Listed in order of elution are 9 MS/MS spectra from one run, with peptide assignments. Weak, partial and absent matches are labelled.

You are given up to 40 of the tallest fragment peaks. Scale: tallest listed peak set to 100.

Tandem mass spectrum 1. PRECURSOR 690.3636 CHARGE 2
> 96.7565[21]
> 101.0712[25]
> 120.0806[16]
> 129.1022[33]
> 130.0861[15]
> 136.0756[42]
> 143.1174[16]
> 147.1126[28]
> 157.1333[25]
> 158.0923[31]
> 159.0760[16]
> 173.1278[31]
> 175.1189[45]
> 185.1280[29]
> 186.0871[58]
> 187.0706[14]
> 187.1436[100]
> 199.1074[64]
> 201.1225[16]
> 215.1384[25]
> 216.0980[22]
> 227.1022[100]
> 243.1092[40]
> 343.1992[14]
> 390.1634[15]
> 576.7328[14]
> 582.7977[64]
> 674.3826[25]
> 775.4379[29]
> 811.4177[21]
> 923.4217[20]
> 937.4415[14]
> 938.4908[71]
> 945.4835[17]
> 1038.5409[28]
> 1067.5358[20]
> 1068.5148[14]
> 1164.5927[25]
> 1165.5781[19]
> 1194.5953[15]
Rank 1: TLPEYTSAEVIR selected as M+1
Assignment confidence: confident, 99%
Share of listed intensity explained: 37%
Stretches of unproven order: T1-L2, Y5-T6, S7-I11
Explained peaks:
> 96.7565[21] ?
> 101.0712[25] ?
> 120.0806[16] ?
> 129.1022[33] ?
> 130.0861[15] ?
> 136.0756[42] Y immonium
> 143.1174[16] ?
> 147.1126[28] ?
> 157.1333[25] ?
> 158.0923[31] y1-NH3
> 159.0760[16] ?
> 173.1278[31] ?
> 175.1189[45] y1
> 185.1280[29] ?
> 186.0871[58] ?
> 187.0706[14] ?
> 187.1436[100] a2
> 199.1074[64] ?
> 201.1225[16] ?
> 215.1384[25] b2
> 216.0980[22] ?
> 227.1022[100] ?
> 243.1092[40] ?
> 343.1992[14] ?
> 390.1634[15] internal-PEY
> 576.7328[14] ?
> 582.7977[64] y10++
> 674.3826[25] y6
> 775.4379[29] ?
> 811.4177[21] ?
> 923.4217[20] ?
> 937.4415[14] ?
> 938.4908[71] y8
> 945.4835[17] ?
> 1038.5409[28] ?
> 1067.5358[20] y9
> 1068.5148[14] ?
> 1164.5927[25] y10
> 1165.5781[19] ?
> 1194.5953[15] ?

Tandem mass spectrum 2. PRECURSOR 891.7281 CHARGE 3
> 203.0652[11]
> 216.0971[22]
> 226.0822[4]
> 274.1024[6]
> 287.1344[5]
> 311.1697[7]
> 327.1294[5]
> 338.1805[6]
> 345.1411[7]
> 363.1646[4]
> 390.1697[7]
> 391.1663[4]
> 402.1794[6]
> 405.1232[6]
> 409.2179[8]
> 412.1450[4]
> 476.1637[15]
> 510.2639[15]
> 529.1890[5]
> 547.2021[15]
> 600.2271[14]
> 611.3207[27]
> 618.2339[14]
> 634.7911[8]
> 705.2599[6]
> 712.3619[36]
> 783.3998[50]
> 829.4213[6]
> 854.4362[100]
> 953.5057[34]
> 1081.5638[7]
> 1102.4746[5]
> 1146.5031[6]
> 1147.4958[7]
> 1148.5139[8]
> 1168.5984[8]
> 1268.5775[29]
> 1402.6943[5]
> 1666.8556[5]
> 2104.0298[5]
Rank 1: SDSDAAASSSNYNSFSQVAATTTAYR selected as M+1
Assignment confidence: fairly confident, 95%
Share of listed intensity explained: 78%
Stretches of unproven order: S1-D2, S3-D4, S9-N13, S14-F15, Y25-R26
Explained peaks:
> 203.0652[11] b2
> 216.0971[22] internal-SQ
> 226.0822[4] ?
> 274.1024[6] internal-SDA
> 287.1344[5] ?
> 311.1697[7] ?
> 327.1294[5] ?
> 338.1805[6] y2
> 345.1411[7] internal-SDAA
> 363.1646[4] internal-FSQ
> 390.1697[7] ?
> 391.1663[4] ?
> 402.1794[6] ?
> 405.1232[6] b4
> 409.2179[8] y3
> 412.1450[4] ?
> 476.1637[15] b5
> 510.2639[15] y4
> 529.1890[5] b6-H2O
> 547.2021[15] b6
> 600.2271[14] b7-H2O
> 611.3207[27] y5
> 618.2339[14] b7
> 634.7911[8] ?
> 705.2599[6] b8
> 712.3619[36] y6
> 783.3998[50] y7
> 829.4213[6] ?
> 854.4362[100] y8
> 953.5057[34] y9
> 1081.5638[7] y10
> 1102.4746[5] ?
> 1146.5031[6] ?
> 1147.4958[7] ?
> 1148.5139[8] ?
> 1168.5984[8] y11
> 1268.5775[29] ?
> 1402.6943[5] y13
> 1666.8556[5] ?
> 2104.0298[5] ?

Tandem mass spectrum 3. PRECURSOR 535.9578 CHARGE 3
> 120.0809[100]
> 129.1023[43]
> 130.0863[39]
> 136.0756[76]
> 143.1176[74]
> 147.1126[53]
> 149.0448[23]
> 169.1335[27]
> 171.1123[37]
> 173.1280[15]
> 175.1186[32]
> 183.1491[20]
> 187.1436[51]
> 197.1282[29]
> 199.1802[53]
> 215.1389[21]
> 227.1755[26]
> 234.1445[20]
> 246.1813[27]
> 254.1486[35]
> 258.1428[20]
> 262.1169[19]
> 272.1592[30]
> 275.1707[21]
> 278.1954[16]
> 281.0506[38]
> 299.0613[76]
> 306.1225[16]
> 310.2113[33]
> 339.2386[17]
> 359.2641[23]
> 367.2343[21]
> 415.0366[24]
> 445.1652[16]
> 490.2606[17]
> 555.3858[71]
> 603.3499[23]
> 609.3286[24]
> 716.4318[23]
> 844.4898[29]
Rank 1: GLTIYGSDDQPVLVK selected as M+1
Assignment confidence: fairly confident, 90%
Share of listed intensity explained: 43%
Stretches of unproven order: G1-L2, I4-Q10, P11-V12
Explained peaks:
> 120.0809[100] ?
> 129.1023[43] y1-H2O
> 130.0863[39] y1-NH3
> 136.0756[76] Y immonium
> 143.1176[74] a2
> 147.1126[53] y1
> 149.0448[23] ?
> 169.1335[27] ?
> 171.1123[37] b2
> 173.1280[15] ?
> 175.1186[32] ?
> 183.1491[20] ?
> 187.1436[51] ?
> 197.1282[29] ?
> 199.1802[53] ?
> 215.1389[21] ?
> 227.1755[26] ?
> 234.1445[20] ?
> 246.1813[27] y2
> 254.1486[35] b3-H2O
> 258.1428[20] ?
> 262.1169[19] ?
> 272.1592[30] b3
> 275.1707[21] ?
> 278.1954[16] y5++
> 281.0506[38] ?
> 299.0613[76] ?
> 306.1225[16] ?
> 310.2113[33] internal-PVL
> 339.2386[17] ?
> 359.2641[23] y3
> 367.2343[21] b4-H2O
> 415.0366[24] ?
> 445.1652[16] ?
> 490.2606[17] ?
> 555.3858[71] y5
> 603.3499[23] ?
> 609.3286[24] ?
> 716.4318[23] ?
> 844.4898[29] ?

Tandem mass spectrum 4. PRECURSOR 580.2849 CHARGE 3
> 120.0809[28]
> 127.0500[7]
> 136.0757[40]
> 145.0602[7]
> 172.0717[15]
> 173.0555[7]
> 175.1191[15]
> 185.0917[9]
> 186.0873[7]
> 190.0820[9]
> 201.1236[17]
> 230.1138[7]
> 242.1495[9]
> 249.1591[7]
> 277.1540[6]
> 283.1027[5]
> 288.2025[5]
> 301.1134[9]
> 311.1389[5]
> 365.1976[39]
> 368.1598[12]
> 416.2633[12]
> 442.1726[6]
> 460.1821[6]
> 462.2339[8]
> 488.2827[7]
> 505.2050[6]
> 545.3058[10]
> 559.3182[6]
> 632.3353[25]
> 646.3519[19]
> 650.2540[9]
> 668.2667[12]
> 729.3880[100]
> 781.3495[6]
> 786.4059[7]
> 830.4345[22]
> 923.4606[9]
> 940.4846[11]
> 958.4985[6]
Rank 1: N(+0.98)GQGFYLQTPSELQR
Assignment confidence: fairly confident, 95%
Share of listed intensity explained: 78%
Stretches of unproven order: N1-G2, G4-F5, L13-Q14
Explained peaks:
> 120.0809[28] F immonium
> 127.0500[7] ?
> 136.0757[40] Y immonium
> 145.0602[7] a2
> 172.0717[15] ?
> 173.0555[7] b2
> 175.1191[15] y1
> 185.0917[9] internal-PS
> 186.0873[7] internal-GQ
> 190.0820[9] ?
> 201.1236[17] ?
> 230.1138[7] internal-QT
> 242.1495[9] internal-LQ
> 249.1591[7] internal-YL-CO
> 277.1540[6] internal-YL
> 283.1027[5] b3-H2O
> 288.2025[5] ?
> 301.1134[9] b3
> 311.1389[5] internal-FY
> 365.1976[39] y6++
> 368.1598[12] internal-GFY
> 416.2633[12] y3
> 442.1726[6] ?
> 460.1821[6] ?
> 462.2339[8] ?
> 488.2827[7] ?
> 505.2050[6] b5
> 545.3058[10] y4
> 559.3182[6] ?
> 632.3353[25] y5
> 646.3519[19] ?
> 650.2540[9] b6-H2O
> 668.2667[12] b6
> 729.3880[100] y6
> 781.3495[6] b7
> 786.4059[7] ?
> 830.4345[22] y7
> 923.4606[9] ?
> 940.4846[11] y8-H2O
> 958.4985[6] y8

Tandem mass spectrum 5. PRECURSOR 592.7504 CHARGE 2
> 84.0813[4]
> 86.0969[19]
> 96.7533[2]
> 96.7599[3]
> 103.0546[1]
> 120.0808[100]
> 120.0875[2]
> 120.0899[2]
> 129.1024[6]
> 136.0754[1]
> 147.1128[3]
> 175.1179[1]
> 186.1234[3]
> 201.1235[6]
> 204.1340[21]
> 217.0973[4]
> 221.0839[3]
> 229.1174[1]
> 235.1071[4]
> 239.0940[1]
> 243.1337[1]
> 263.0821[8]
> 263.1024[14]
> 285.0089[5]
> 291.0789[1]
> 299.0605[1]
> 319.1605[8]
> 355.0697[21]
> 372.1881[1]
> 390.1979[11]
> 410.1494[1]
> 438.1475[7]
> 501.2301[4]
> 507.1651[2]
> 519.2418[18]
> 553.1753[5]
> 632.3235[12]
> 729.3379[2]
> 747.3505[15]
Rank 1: C(+39.99)FFDIEADGK
Assignment confidence: leaning, 75%
Explained peaks:
> 84.0813[4] K-NH3 immonium
> 86.0969[19] L/I immonium
> 96.7533[2] ?
> 96.7599[3] ?
> 103.0546[1] ?
> 120.0808[100] F immonium
> 120.0875[2] ?
> 120.0899[2] ?
> 129.1024[6] y1-H2O
> 136.0754[1] ?
> 147.1128[3] y1
> 175.1179[1] ?
> 186.1234[3] y2-H2O
> 201.1235[6] internal-DI-CO
> 204.1340[21] y2
> 217.0973[4] ?
> 221.0839[3] ?
> 229.1174[1] internal-DI
> 235.1071[4] internal-FD-CO
> 239.0940[1] ?
> 243.1337[1] internal-IE
> 263.0821[8] a2
> 263.1024[14] internal-FD
> 285.0089[5] ?
> 291.0789[1] b2
> 299.0605[1] ?
> 319.1605[8] y3
> 355.0697[21] ?
> 372.1881[1] y4-H2O
> 390.1979[11] y4
> 410.1494[1] a3
> 438.1475[7] b3
> 501.2301[4] y5-H2O
> 507.1651[2] ?
> 519.2418[18] y5
> 553.1753[5] b4
> 632.3235[12] y6
> 729.3379[2] y7-H2O
> 747.3505[15] y7

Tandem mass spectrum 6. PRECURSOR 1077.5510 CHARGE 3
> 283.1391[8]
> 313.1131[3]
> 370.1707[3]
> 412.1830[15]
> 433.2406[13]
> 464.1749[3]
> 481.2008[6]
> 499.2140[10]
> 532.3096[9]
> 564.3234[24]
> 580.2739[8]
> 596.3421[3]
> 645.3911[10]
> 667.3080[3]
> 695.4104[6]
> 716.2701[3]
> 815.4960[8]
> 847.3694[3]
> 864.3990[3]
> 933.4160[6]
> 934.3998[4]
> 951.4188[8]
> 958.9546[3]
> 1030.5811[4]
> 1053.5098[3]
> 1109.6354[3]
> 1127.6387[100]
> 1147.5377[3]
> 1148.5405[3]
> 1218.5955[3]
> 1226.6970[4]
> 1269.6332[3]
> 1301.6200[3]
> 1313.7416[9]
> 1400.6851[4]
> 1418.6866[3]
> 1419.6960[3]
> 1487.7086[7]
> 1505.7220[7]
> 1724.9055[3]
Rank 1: QGFGMTELSPVATVSPANESVPGSAGILVANTK selected as M+1
Assignment confidence: fairly confident, 90%
Share of listed intensity explained: 87%
Stretches of unproven order: Q1-L8, P10-V11, T13-V14, P16-E19, G23-A25, G26-I27, A30-K33
Explained peaks:
> 283.1391[8] internal-PAN
> 313.1131[3] ?
> 370.1707[3] internal-SPAN
> 412.1830[15] internal-PANE
> 433.2406[13] y4
> 464.1749[3] ?
> 481.2008[6] ?
> 499.2140[10] internal-PANES
> 532.3096[9] y5
> 564.3234[24] y12++
> 580.2739[8] ?
> 596.3421[3] ?
> 645.3911[10] y6
> 667.3080[3] ?
> 695.4104[6] ?
> 716.2701[3] ?
> 815.4960[8] y8
> 847.3694[3] b8-NH3
> 864.3990[3] b8
> 933.4160[6] b9-H2O
> 934.3998[4] b9-NH3
> 951.4188[8] b9
> 958.9546[3] ?
> 1030.5811[4] y11
> 1053.5098[3] ?
> 1109.6354[3] y12-H2O
> 1127.6387[100] y12
> 1147.5377[3] b11
> 1148.5405[3] b11 isotope
> 1218.5955[3] b12
> 1226.6970[4] y13
> 1269.6332[3] ?
> 1301.6200[3] b13-H2O
> 1313.7416[9] y14
> 1400.6851[4] b14-H2O
> 1418.6866[3] b14
> 1419.6960[3] b14 isotope
> 1487.7086[7] b15-H2O
> 1505.7220[7] b15
> 1724.9055[3] y18

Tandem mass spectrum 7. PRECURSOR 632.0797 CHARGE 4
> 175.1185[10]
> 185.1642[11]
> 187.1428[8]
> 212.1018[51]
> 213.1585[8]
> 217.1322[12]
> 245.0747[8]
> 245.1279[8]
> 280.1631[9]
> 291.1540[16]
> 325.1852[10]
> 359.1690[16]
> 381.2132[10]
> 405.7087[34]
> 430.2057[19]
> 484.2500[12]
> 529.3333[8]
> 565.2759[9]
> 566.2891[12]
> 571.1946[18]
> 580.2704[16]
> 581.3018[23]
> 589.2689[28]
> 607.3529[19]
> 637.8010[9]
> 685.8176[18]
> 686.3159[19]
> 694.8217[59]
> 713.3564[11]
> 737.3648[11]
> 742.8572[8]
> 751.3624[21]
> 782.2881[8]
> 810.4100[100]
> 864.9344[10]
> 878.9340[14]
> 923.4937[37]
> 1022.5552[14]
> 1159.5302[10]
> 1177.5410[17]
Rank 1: EKVLHPDENDPNIVLPFNAYAK selected as M+2
Assignment confidence: fairly confident, 90%
Share of listed intensity explained: 81%
Stretches of unproven order: E1-H5, P6-D10, N18-A19, Y20-K22
Explained peaks:
> 175.1185[10] ?
> 185.1642[11] internal-VL-CO
> 187.1428[8] ?
> 212.1018[51] internal-PN
> 213.1585[8] internal-VL
> 217.1322[12] internal-PF-CO
> 245.0747[8] internal-DE
> 245.1279[8] internal-PF
> 280.1631[9] ?
> 291.1540[16] ?
> 325.1852[10] internal-PNI
> 359.1690[16] internal-PFN
> 381.2132[10] y3
> 405.7087[34] y7++
> 430.2057[19] internal-PFNA
> 484.2500[12] ?
> 529.3333[8] ?
> 565.2759[9] ?
> 566.2891[12] y5
> 571.1946[18] internal-PDEND
> 580.2704[16] b10-H2O++
> 581.3018[23] ?
> 589.2689[28] b10++
> 607.3529[19] b5
> 637.8010[9] b11++
> 685.8176[18] b12-H2O++
> 686.3159[19] b12-H2O++ isotope
> 694.8217[59] b12++
> 713.3564[11] y6
> 737.3648[11] ?
> 742.8572[8] b13-NH3++
> 751.3624[21] b13++
> 782.2881[8] ?
> 810.4100[100] y7
> 864.9344[10] ?
> 878.9340[14] ?
> 923.4937[37] y8
> 1022.5552[14] y9
> 1159.5302[10] b10-H2O
> 1177.5410[17] b10

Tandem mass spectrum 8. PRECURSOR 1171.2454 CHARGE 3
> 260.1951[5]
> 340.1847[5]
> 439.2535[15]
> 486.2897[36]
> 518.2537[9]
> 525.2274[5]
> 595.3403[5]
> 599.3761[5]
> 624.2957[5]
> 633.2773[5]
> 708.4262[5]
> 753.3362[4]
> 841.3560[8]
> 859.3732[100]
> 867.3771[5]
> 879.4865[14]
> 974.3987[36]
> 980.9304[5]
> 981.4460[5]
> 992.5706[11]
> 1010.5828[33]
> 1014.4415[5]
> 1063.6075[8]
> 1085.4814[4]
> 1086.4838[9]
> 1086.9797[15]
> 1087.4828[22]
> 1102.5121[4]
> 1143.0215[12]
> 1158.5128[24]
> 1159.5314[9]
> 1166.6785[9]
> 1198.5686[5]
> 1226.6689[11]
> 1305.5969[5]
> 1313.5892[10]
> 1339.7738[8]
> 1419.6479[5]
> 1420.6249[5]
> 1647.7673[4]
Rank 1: GVQPLLDGVLAYLPNPSEVENFALDPEDNEQK selected as M+1
Assignment confidence: leaning, 75%
Runners-up: GVQPLLDGVLAYLPN(+0.98)PSEVENFALDPEDNEQK (doubtful, 10%)
Either deamidation, or the instrument picked a heavier isotope.
Explained peaks for the leading candidate:
> 260.1951[5] ?
> 340.1847[5] ?
> 439.2535[15] internal-PLLD
> 486.2897[36] ?
> 518.2537[9] y4
> 525.2274[5] internal-PNPSE
> 595.3403[5] internal-PLLDGV
> 599.3761[5] ?
> 624.2957[5] internal-PNPSEV
> 633.2773[5] y5
> 708.4262[5] ?
> 753.3362[4] ?
> 841.3560[8] y7-H2O
> 859.3732[100] y7
> 867.3771[5] ?
> 879.4865[14] b9
> 974.3987[36] y8
> 980.9304[5] y17++
> 981.4460[5] ?
> 992.5706[11] b10
> 1010.5828[33] ?
> 1014.4415[5] ?
> 1063.6075[8] b11
> 1085.4814[4] ?
> 1086.4838[9] y19++
> 1086.9797[15] y19++ isotope
> 1087.4828[22] y9
> 1102.5121[4] ?
> 1143.0215[12] y20++
> 1158.5128[24] y10
> 1159.5314[9] ?
> 1166.6785[9] ?
> 1198.5686[5] ?
> 1226.6689[11] b12
> 1305.5969[5] y11
> 1313.5892[10] ?
> 1339.7738[8] ?
> 1419.6479[5] ?
> 1420.6249[5] ?
> 1647.7673[4] ?

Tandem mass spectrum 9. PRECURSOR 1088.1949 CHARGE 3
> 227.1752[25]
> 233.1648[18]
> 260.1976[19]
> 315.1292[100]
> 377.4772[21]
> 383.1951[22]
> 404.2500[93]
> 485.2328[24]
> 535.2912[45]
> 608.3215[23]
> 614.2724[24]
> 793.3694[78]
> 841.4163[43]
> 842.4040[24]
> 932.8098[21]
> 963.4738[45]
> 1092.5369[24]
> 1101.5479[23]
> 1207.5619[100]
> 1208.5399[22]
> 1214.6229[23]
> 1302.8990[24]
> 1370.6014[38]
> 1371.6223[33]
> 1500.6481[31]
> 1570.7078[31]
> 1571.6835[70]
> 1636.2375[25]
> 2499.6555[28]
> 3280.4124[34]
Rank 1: NAEVAENIFLLFSELAEYDEGIEEMGSLK selected as M+2
Assignment confidence: confident, 99%
Share of listed intensity explained: 67%
Stretches of unproven order: N1-E3, V4-A5, N7-I8, F9-L10, F12-E14, A16-E17, G21-I22, G26-S27, L28-K29
Explained peaks:
> 227.1752[25] internal-LL
> 233.1648[18] ?
> 260.1976[19] y2
> 315.1292[100] b3
> 377.4772[21] ?
> 383.1951[22] ?
> 404.2500[93] y4
> 485.2328[24] b5
> 535.2912[45] y5
> 608.3215[23] ?
> 614.2724[24] b6
> 793.3694[78] y7
> 841.4163[43] b8
> 842.4040[24] y15++
> 932.8098[21] ?
> 963.4738[45] y9
> 1092.5369[24] y10
> 1101.5479[23] b10
> 1207.5619[100] y11
> 1208.5399[22] ?
> 1214.6229[23] b11
> 1302.8990[24] ?
> 1370.6014[38] y12
> 1371.6223[33] ?
> 1500.6481[31] ?
> 1570.7078[31] y14
> 1571.6835[70] ?
> 1636.2375[25] ?
> 2499.6555[28] ?
> 3280.4124[34] ?

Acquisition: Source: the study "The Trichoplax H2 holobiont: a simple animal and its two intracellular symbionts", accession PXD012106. Species: Trichoplax sp. H2. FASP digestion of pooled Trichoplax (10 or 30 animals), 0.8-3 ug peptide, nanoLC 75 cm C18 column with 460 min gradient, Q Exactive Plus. Recorded for this sample: material: whole animals. Protein digestion was performed with trypsin. The experiment used HCD for fragmentation.